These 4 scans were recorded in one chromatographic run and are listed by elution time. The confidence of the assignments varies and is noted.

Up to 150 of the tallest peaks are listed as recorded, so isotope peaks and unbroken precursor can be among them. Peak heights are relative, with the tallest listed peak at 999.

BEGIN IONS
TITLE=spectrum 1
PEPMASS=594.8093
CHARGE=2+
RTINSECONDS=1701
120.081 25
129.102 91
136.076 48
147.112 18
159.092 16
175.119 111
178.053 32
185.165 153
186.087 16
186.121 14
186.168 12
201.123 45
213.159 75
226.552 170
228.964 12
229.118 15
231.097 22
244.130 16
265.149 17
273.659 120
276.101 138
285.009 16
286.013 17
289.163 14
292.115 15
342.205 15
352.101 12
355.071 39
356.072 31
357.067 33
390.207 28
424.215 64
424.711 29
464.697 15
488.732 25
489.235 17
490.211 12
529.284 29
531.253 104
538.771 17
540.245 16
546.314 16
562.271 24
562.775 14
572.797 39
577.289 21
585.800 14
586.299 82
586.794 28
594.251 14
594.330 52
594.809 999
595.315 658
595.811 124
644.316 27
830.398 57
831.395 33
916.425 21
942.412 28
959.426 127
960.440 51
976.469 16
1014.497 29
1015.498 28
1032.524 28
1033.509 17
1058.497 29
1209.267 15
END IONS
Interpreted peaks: [(175.119, "y1 +R"), (289.163, "y2 +N"), (390.207, "y3 +T"), (546.314, "y4 +R"), (273.659, "y4^2"), (424.215, "y6^2 +WD"), (976.469, "y7 +E"), (488.732, "y7^2"), (213.159, "b2 +LV"), (342.205, "b3 +E"), (1014.497, "b8"), (529.284, "y4-17"), (265.149, "y4-17^2"), (644.316, "y5-17"), (830.398, "y6-17"), (959.426, "y7-17"), (1058.497, "y8-17"), (185.165, "a2"), (585.800, "precursor-18^2"), (586.299, "precursor-17^2"), (594.809, "precursor^2"), (201.123, "internal VE-28"), (229.118, "internal VE"), (159.092, "immonium W"), (186.168, "a2 isotope"), (489.235, "y7^2 isotope"), (595.315, "precursor^2 isotope"), (595.811, "precursor^2 2nd isotope"), (831.395, "y6-17 isotope"), (1015.498, "b8 isotope")]
Possible sequences:
1. LVEWDRTNR - strong
Mods: none; Share of listed intensity explained: 70%; Bond coverage: 6 of 8; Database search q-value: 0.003; Protein: ABC-type dipeptide transport system, periplasmic component (Ferpe_2007, H9UEW1); Residues: 259-267; Neutral mass: 1187.604 Da; Residues the ladder does not order: L1-V2, W4-D5

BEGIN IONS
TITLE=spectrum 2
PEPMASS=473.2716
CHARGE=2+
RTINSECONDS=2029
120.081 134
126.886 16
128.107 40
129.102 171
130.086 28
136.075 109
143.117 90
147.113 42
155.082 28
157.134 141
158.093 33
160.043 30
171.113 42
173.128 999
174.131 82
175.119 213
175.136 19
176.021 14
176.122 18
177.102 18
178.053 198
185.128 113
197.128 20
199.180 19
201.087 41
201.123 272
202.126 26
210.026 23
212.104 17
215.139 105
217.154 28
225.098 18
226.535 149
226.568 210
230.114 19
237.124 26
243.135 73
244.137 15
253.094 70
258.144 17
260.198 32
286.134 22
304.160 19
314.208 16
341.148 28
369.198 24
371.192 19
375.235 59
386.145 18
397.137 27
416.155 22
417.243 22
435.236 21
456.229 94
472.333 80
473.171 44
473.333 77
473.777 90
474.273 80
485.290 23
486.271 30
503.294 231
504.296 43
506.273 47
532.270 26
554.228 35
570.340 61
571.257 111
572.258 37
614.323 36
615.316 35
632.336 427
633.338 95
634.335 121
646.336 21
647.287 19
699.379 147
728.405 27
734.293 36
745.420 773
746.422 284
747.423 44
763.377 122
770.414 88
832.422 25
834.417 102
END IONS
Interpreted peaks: [(175.119, "y1 +R"), (375.235, "y3 +TV"), (503.294, "y4 +Q"), (632.336, "y5 +E"), (745.420, "y6 +I"), (201.123, "b2 +SI"), (314.208, "b3 +I"), (158.093, "y1-17"), (486.271, "y4-17"), (614.323, "y5-18"), (173.128, "a2"), (212.104, "internal QT-18"), (215.139, "internal IE-28"), (230.114, "internal QT"), (243.135, "internal IE"), (174.131, "a2 isotope"), (175.136, "a2 2nd isotope"), (176.122, "y1 isotope"), (202.126, "b2 isotope"), (244.137, "internal IE isotope"), (504.296, "y4 isotope"), (633.338, "y5 isotope"), (746.422, "y6 isotope"), (747.423, "y6 2nd isotope")]
Possible sequences:
1. SIIEQTVR - moderate
Neutral mass: 944.529 Da
Looks chimeric with: IAEGAAM(+15.99)IR/2 at m/z 474.25, with b2 185.128, b4 371.192, y3 435.236, y4 506.273, y6 634.335, y7 763.377, y8 834.417

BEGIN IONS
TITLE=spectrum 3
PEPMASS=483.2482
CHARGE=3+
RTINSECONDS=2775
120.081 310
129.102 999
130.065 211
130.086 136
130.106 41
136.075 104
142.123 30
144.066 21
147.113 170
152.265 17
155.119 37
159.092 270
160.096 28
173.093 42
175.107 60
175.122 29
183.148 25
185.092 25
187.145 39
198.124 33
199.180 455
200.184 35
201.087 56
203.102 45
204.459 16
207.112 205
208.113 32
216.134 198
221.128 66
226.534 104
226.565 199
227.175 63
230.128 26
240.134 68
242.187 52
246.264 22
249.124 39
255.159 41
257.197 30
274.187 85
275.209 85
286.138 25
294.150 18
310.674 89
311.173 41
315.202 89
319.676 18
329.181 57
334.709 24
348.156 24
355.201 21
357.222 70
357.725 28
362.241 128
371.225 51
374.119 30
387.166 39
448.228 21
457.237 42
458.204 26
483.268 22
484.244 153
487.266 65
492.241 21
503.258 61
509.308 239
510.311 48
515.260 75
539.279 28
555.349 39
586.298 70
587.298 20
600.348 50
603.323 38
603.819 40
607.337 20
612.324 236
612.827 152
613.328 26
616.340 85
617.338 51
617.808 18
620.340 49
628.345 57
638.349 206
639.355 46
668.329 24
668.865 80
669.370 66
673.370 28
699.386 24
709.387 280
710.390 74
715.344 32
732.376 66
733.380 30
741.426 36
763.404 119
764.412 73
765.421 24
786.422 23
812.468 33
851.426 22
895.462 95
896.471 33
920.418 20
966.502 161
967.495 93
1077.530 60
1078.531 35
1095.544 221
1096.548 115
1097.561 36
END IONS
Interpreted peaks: none made
Possible sequences: unassigned
Neutral mass: 1446.723 Da
Several fragments fit a peptide of similar m/z: IIKEAWAEFSKK/3 at m/z 483.94, with y1 147.113, b2 227.175, y2 275.209, y3 362.241, y4 509.308, b5 555.349, y5 638.349, y6 709.387, b6 741.426, b7 812.468, y7 895.462, y8 966.502, y9 1095.544

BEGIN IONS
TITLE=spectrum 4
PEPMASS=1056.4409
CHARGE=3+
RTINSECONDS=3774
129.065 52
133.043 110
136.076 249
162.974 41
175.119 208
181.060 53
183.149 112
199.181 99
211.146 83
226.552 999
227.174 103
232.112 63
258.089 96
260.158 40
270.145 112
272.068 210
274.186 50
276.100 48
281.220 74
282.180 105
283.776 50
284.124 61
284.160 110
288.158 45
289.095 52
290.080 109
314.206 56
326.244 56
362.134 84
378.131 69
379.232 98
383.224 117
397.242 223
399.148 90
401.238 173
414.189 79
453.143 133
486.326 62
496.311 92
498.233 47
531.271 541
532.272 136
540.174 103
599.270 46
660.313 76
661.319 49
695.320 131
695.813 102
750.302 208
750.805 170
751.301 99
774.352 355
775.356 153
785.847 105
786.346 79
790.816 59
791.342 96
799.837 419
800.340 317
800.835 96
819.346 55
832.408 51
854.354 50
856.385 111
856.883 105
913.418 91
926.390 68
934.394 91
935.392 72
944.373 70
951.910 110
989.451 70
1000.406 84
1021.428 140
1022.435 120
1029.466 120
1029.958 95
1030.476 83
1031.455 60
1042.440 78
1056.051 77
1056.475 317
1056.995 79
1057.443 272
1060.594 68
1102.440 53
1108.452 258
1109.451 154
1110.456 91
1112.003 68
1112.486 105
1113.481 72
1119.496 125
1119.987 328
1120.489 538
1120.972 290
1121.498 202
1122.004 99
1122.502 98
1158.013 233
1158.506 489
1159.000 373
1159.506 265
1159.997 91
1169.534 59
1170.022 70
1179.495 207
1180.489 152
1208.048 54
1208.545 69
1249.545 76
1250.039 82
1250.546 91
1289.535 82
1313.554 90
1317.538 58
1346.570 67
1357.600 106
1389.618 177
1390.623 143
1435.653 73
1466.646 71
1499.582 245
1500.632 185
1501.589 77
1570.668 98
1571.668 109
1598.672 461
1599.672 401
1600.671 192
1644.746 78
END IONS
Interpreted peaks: none made
Possible sequences: unassigned
Neutral mass: 3166.301 Da

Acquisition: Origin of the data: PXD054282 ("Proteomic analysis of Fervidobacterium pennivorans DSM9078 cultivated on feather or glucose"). Sample species: Fervidobacterium pennivorans DSM 9078. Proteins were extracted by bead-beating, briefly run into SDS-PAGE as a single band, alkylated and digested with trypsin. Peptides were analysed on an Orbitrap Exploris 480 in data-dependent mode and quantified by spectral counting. Proteins were cut into peptides with trypsin. Note that the instrument was Orbitrap Exploris 480.